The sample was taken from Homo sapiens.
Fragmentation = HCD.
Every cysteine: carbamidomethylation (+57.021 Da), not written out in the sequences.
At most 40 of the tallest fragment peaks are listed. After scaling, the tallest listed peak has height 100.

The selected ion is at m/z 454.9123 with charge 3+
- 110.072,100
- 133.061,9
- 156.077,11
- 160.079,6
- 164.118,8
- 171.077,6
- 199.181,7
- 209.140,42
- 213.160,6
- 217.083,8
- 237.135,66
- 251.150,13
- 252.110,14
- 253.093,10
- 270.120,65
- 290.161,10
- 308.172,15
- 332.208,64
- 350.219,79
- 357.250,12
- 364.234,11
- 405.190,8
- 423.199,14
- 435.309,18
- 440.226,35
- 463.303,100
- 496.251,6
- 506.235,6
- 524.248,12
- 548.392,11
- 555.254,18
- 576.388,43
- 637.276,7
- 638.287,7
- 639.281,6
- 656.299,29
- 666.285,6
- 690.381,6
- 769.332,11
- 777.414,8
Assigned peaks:
ion	m/z
H immonium	110.07
y1	133.06
a2	209.14
internal VI	213.16
internal TD	217.08
b2	237.14
internal LH	251.15
y2-H2O	252.11
y2-NH3	253.09
y2	270.12
internal GLH	308.17
b3-H2O	332.21
b3	350.22
y4-NH3	423.20
a4	435.31
y4	440.23
b4	463.30
a5	548.39
y5	555.25
b5	576.39
y6-H2O	638.29
y6	656.30
y7-H2O	769.33
Top candidate: HVIILMTDGLHN
Probability correct: 99%
Modifications: none
Elemental formula: C60H99N17O17S
Precursor error: +1.8 ppm
Intensity explained: 85%
Cleavages seen: 9 of 11
Protein: Complement factor B (CFB, P00751)
Protein positions: 382-393
Taxon: Homo sapiens
Precursor neutral mass: 1361.715 Da
Order not fixed by the main ion series: H1-V2, G9-L10